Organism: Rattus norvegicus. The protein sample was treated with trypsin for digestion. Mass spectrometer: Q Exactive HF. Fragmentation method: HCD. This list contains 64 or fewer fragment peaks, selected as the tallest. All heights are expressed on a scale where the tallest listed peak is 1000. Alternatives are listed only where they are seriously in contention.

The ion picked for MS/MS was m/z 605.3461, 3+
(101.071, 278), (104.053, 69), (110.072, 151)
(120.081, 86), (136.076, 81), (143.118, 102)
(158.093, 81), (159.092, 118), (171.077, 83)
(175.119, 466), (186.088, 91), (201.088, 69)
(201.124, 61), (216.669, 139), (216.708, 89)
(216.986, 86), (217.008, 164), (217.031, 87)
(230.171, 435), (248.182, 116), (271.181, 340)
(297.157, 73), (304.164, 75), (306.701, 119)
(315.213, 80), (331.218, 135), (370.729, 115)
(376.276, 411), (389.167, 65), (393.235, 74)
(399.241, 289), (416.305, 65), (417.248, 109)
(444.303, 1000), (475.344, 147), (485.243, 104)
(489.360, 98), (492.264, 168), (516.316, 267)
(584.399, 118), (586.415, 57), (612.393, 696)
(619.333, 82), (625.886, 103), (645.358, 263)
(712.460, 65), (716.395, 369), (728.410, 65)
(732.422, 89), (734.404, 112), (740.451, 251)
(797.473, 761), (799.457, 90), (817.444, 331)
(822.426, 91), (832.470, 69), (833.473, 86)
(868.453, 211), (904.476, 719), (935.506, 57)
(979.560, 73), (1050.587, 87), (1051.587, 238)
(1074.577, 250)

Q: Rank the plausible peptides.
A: (tmt)-TLPAQGLSTAEVLER, probability 99%

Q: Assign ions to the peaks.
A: 175.119 y1, 304.164 y2, 417.248 y3, 516.316 y4, 645.358 y5, 716.395 y6, 817.444 y7, 904.476 y8, 1074.577 y10, 331.218 b1, 444.303 b2, 612.393 b4, 740.451 b5, 797.473 b6, 158.093 y1-NH3, 416.305 a2, 584.399 a4, 712.460 a5, 186.088 int. QG, 201.088 int. AE, 201.124 int. LS, 297.157 int. PAQ, 389.167 int. STAE, 101.071 imm. Q, 230.171 intact tag